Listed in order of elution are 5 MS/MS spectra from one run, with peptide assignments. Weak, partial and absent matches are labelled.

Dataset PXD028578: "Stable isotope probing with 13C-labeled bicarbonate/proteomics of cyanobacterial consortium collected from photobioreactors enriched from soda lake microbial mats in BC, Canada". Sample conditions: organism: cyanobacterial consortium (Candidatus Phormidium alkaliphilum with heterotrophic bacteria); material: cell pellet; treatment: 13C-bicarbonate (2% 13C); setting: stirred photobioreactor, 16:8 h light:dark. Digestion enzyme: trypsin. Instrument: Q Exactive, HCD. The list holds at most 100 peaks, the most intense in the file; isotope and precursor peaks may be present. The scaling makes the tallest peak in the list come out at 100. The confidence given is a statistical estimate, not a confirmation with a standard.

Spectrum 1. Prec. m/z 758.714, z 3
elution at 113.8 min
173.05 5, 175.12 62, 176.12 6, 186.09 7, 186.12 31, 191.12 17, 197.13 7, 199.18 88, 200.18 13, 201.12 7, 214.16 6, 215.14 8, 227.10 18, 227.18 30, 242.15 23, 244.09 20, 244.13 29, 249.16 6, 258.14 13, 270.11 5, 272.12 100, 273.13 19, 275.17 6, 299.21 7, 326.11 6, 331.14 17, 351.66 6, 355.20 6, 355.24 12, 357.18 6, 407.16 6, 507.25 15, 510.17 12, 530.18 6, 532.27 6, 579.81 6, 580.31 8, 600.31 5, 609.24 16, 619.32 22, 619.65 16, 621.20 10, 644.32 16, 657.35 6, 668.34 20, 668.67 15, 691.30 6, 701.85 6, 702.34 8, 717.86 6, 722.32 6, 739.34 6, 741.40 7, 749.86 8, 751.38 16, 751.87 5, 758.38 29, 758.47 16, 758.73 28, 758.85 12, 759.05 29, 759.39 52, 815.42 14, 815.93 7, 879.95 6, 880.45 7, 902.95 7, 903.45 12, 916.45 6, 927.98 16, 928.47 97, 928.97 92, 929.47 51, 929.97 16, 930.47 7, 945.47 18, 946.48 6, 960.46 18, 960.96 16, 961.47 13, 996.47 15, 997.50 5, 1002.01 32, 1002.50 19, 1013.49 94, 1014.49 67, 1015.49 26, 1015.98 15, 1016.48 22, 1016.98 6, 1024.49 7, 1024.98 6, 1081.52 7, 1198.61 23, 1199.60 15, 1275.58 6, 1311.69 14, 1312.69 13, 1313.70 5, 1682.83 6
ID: DGVFPEKVN(deam)EGRPMVNTIDR (prob. 98%)
Cleavages seen: 11 of 19
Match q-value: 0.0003
Order not shown by the fragments: D1-G2, G11-R12, P13-D19
Interpreted peaks: b3 = 272.12 | y16 2+ = 928.47 | y16 2+ M+1 = 928.97 | y1 = 175.12 | y16 2+ M+2 = 929.47 | y17 2+ = 1002.01 | a3 = 244.13 | y17 3+ = 668.34 | y17 2+ M+1 = 1002.50 | b3 M+1 = 273.13 | y8 = 945.47 | y13 2+ = 751.38 | y11 2+ = 644.32 | y16 2+ M+3 = 929.97 | y17 3+ M+1 = 668.67 | y14 2+ = 815.42 | y12 2+ M+1 = 702.34 | y10 2+ M+1 = 580.31 | y15 2+ M+1 = 880.45 | y10 2+ = 579.81 | y12 2+ = 701.85 | y1 M+1 = 176.12 | y15 2+ = 879.95 | internal PEK = 355.20 | y8 M+1 = 946.48 | y5-H2O = 600.31 | y13 2+ M+1 = 751.87 | b2 = 173.05

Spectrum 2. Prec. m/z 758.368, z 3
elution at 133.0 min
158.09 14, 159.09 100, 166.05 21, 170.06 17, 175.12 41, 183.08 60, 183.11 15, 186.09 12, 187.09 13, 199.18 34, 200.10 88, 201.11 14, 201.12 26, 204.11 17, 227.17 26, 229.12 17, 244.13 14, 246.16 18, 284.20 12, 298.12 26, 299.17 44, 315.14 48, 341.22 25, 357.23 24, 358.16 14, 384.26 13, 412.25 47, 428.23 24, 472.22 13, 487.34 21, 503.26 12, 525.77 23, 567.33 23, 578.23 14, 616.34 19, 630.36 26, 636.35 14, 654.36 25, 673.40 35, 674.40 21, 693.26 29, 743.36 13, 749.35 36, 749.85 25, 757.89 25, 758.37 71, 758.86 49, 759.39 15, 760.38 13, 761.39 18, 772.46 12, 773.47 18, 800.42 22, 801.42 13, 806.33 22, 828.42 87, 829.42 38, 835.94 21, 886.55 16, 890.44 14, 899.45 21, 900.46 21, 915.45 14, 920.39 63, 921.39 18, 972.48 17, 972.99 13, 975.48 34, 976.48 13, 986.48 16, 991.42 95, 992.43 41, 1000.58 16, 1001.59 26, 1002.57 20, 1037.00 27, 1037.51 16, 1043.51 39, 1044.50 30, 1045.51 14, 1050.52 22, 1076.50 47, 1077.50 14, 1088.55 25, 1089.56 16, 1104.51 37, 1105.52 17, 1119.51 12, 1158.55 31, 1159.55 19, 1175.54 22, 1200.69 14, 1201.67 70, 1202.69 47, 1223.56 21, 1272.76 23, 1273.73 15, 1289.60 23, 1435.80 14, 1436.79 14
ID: AQEGSESM(ox)YASIDLVADKIAR via the M+3 peak (prob. 90%)
Cleavages seen: 9 of 20
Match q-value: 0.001
Order not shown by the fragments: A1-Q2, E3-S5, E6-A10, S11-I12, D13-L14, A16-D17, K18-I19
Interpreted peaks: b2 = 200.10 | b2-NH3 = 183.08 | y1 = 175.12 | y6 = 673.40 | y9 M+1 = 1001.59 | y16 2+ = 899.45 | y6 M+1 = 674.40 | y4 = 487.34 | y2 = 246.16 | y7 M+1 = 773.47 | y9 = 1000.58 | y16-H2O 2+ = 890.44 | y11 = 1200.69 | b2 M+1 = 201.11 | y1-NH3 = 158.09 | y7 = 772.46

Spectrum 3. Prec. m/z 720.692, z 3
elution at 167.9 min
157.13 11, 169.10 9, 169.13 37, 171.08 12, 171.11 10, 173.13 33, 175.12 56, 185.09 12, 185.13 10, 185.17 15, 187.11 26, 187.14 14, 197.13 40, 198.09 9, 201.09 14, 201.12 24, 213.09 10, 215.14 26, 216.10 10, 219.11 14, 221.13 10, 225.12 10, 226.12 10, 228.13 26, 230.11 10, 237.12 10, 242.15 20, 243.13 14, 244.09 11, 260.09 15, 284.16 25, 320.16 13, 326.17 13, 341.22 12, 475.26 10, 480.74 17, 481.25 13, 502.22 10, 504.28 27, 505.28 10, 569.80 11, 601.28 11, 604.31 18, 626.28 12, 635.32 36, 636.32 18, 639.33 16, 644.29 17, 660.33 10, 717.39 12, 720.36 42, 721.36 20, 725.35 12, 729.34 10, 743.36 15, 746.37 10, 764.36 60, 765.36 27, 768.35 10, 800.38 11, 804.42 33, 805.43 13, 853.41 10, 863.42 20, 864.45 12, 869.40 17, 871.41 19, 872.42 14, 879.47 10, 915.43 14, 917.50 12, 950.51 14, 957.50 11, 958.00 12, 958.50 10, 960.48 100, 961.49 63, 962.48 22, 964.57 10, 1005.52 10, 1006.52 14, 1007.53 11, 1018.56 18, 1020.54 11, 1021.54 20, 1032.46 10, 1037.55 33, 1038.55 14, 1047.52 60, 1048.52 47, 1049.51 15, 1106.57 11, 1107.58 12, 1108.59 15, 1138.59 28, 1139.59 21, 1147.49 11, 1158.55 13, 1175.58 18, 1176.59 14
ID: AASGDELVQLQSPIDMSLER via the M+1 peak (prob. 99%)
Cleavages seen: 11 of 19
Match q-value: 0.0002
Order not shown by the fragments: A1-S3, G4-L7, I14-D15, S17-E19
Interpreted peaks: y8 = 960.48 | y8 M+1 = 961.49 | y9 = 1047.52 | y1 = 175.12 | y9 M+1 = 1048.52 | precursor 3+ = 720.36 | y5 = 635.32 | y4 = 504.28 | y8 M+2 = 962.48 | y7 = 863.42 | b9 = 871.41 | y10 = 1175.58 | y5 M+1 = 636.32 | y8 2+ = 480.74 | b7 = 644.29 | y9 M+2 = 1049.51 | internal SGD = 260.09 | b8 = 743.36 | y10 M+1 = 1176.59 | b9 M+1 = 872.42 | y10-NH3 = 1158.55 | y8 2+ M+1 = 481.25 | internal PID = 326.17 | internal LVQ = 341.22 | b7-H2O = 626.28 | b8-H2O = 725.35 | y4 M+1 = 505.28 | b9-H2O = 853.41 | internal ASG = 216.10 | b3 = 230.11 | internal ASG-H2O = 198.09

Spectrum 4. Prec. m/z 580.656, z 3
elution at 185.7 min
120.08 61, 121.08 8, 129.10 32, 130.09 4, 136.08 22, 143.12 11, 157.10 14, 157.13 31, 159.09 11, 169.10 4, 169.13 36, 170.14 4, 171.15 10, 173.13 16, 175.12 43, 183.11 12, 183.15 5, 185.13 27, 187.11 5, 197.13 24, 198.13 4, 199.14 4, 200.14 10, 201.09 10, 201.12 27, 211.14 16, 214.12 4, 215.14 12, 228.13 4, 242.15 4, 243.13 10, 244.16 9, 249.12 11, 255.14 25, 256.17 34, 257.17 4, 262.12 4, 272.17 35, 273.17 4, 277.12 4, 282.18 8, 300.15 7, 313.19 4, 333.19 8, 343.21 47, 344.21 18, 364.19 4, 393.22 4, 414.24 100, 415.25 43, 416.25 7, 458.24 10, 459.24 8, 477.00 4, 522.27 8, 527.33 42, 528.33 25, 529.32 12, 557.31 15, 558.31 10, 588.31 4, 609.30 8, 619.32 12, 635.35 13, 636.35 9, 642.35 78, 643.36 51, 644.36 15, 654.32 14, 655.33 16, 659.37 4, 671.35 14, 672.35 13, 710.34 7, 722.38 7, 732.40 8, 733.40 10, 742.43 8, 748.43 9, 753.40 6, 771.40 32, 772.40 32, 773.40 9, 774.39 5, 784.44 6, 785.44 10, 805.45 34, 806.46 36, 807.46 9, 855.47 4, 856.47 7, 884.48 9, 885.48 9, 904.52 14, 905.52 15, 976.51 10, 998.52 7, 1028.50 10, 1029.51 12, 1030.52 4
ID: IAPVFGGVNLEDIAAPR via the M+1 peak (prob. 99%)
Cleavages seen: 11 of 16
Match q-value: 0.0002
Order not shown by the fragments: I1-A2, V4-G7, E11-D12
Interpreted peaks: y4 = 414.24 | b7 = 642.35 | Imm-F = 120.08 | b7 M+1 = 643.36 | y3 = 343.21 | y4 M+1 = 415.25 | y1 = 175.12 | y5 = 527.33 | internal PV-CO = 169.13 | y2 = 272.17 | internal IAA = 256.17 | y7 M+1 = 772.40 | internal GV-CO = 129.10 | y7 = 771.40 | a2 = 157.13 | b2 = 185.13 | y2-NH3 = 255.14 | y5 M+1 = 528.33 | internal PV = 197.13 | internal PVFGGV = 557.31 | b7 M+2 = 644.36 | y13-NH3 2+ = 671.35 | internal GV = 157.10 | internal LE-CO = 215.14 | internal PVFGG = 458.24 | internal LE = 243.13 | internal PVFGGV M+1 = 558.31 | internal NL-CO = 200.14 | y8 M+1 = 885.48 | y8 = 884.48 | y7 M+2 = 773.40 | Imm-F M+1 = 121.08 | b3 = 282.18 | y4 M+2 = 416.25 | internal DIA = 300.15 | y9 = 998.52 | b9 M+1 = 856.47 | internal PV-CO M+1 = 170.14 | y2 M+1 = 273.17 | internal VN = 214.12 | internal IAA M+1 = 257.17 | internal PV M+1 = 198.13 | internal NL = 228.13 | internal AP = 169.10 | b9 = 855.47 | internal FGG = 262.12

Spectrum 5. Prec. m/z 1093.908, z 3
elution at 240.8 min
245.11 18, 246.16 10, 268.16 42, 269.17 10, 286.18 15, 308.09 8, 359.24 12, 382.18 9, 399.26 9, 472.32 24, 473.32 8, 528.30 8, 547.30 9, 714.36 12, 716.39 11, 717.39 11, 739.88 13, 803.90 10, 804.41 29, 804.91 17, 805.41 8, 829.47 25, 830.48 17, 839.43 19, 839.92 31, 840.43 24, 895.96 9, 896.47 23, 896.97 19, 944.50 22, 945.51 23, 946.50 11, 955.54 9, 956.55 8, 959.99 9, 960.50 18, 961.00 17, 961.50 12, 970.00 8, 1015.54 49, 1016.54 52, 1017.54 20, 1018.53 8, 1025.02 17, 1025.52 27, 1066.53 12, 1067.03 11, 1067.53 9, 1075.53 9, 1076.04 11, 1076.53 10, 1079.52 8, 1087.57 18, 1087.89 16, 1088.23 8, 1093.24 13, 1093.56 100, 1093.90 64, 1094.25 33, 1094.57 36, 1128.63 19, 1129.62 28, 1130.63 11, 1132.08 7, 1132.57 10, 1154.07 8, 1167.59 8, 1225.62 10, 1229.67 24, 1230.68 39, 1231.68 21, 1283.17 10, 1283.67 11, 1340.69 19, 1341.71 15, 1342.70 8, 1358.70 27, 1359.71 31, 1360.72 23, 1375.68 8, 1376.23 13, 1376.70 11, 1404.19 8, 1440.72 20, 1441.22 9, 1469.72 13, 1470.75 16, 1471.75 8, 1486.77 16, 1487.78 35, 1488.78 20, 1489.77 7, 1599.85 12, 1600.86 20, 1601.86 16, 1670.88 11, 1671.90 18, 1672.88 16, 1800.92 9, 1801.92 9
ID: LTALEADKIQ(deam)QEHEALQETIADLEDILAR via the M+2 peak (prob. 75%); else LTALEADKIQQ(deam)EHEALQETIADLEDILAR via the M+2 peak (prob. 5%); else LTALEADKIQQEHEALQ(deam)ETIADLEDILAR via the M+2 peak (prob. 5%)
Interpreted peaks for the leading candidate: precursor 3+ M+1 = 1093.56 | precursor 3+ M+2 = 1093.90 | y9 M+1 = 1016.54 | y9 = 1015.54 | b3-H2O = 268.16 | y11 M+1 = 1230.68 | y26-H2O 2+ = 1487.78 | b15 2+ = 839.92 | y12 M+1 = 1359.71 | b14 2+ = 804.41 | y10 M+1 = 1129.62 | y12 = 1358.70 | b18 2+ M+1 = 1025.52 | y7 = 829.47 | y11 = 1229.67 | y4 = 472.32 | b15 2+ M+1 = 840.43 | y8 M+1 = 945.51 | y12 M+2 = 1360.72 | b16 2+ = 896.47 | y8 = 944.50 | y11 M+2 = 1231.68 | y9 M+2 = 1017.54 | y14 M+1 = 1600.86 | y10 = 1128.63 | y12-H2O = 1340.69 | b16 2+ M+1 = 896.97 | b17 2+ = 960.50 | precursor-NH3 3+ = 1087.57 | y15 M+1 = 1671.90 | b18 2+ = 1025.02 | b17 2+ M+1 = 961.00 | b14 2+ M+1 = 804.91 | y7 M+1 = 830.48 | y14 M+2 = 1601.86 | precursor-NH3 3+ M+1 = 1087.89 | y13 = 1486.77 | b3 = 286.18 | precursor 3+ = 1093.24 | y13-NH3 = 1469.72 | b13 2+ = 739.88 | y3 = 359.24 | b17 2+ M+2 = 961.50 | b19-H2O 2+ = 1066.53 | y14 = 1599.85 | b7 = 714.36 | y6 M+1 = 717.39 | y15 = 1670.88 | y6 = 716.39 | y10 M+2 = 1130.63 | b19-H2O 2+ M+1 = 1067.03 | b3-H2O M+1 = 269.17 | y2 = 246.16 | b4 = 399.26 | b19-H2O 2+ M+2 = 1067.53 | b9 = 955.54 | b19 2+ = 1075.53 | y17-H2O 2+ = 959.99 | b9 M+1 = 956.55 | y24 2+ = 1375.68 | precursor-NH3 3+ M+2 = 1088.23 | b21 2+ = 1167.59 | y4 M+1 = 473.32 | b5 = 528.30 | b14 2+ M+2 = 805.41 | b20 2+ = 1132.08